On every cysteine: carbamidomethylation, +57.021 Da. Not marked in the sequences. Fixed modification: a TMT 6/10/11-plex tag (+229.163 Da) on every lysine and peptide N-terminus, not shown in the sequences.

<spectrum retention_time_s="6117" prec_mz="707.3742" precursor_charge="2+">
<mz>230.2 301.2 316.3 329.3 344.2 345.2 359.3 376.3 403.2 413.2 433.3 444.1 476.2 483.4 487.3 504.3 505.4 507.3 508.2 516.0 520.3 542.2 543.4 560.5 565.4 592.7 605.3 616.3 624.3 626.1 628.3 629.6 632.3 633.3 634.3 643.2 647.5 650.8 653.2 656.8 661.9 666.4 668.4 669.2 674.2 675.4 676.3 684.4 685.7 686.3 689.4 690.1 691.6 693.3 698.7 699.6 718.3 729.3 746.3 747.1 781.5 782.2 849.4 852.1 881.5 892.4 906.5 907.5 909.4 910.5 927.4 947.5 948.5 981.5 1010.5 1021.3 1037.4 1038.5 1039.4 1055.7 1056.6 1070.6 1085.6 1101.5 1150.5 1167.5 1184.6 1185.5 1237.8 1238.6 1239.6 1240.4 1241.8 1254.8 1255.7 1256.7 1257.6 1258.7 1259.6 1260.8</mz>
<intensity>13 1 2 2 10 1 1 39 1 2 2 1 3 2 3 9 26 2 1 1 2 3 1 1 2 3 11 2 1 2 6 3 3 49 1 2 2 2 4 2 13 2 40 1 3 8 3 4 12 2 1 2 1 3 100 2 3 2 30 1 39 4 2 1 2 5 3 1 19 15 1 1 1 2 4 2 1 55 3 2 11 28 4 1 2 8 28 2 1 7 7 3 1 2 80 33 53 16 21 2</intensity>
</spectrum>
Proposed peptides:
1. NCELYEK, almost certain, 99%
Error: -2.6 ppm | Intensity explained: 52% | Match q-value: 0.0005 | Protein: Albumin (Alb, P02770) | Location: 415-421 | Neutral mass: 1412.734 Da | Residues the ladder does not order: none
Fragment ions:
- 698.7: prec-H2O^2
- 1038.5: b6
- 633.3: b3
- 668.4: y3
- 376.3: y1
- 781.5: y4
- 746.3: b4
- 1070.6: y6
- 505.4: y2
- 909.4: b5
- 910.5: y5
- 605.3: a3
- 344.2: b1
- 504.3: b2
- 1010.5: a6
- 476.2: a2
- 1039.4: b6 13C
- 881.5: a5
- 729.3: b4-NH3
- 669.2: y3 13C
- 634.3: b3 13C

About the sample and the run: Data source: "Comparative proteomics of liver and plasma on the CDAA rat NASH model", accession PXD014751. The origin of the sample is Rattus norvegicus. Conditions of this sample: strain: Han Wistar (RjHan:WI); time: 12 weeks on diet; diet: CDAA and CSAA animals mixed in one TMT plex. Peptides were produced with trypsin as the protease. Instrument used: Orbitrap Fusion Lumos. Fragmentation used: CID. MS2 resolution: low (0.5 m/z tolerance).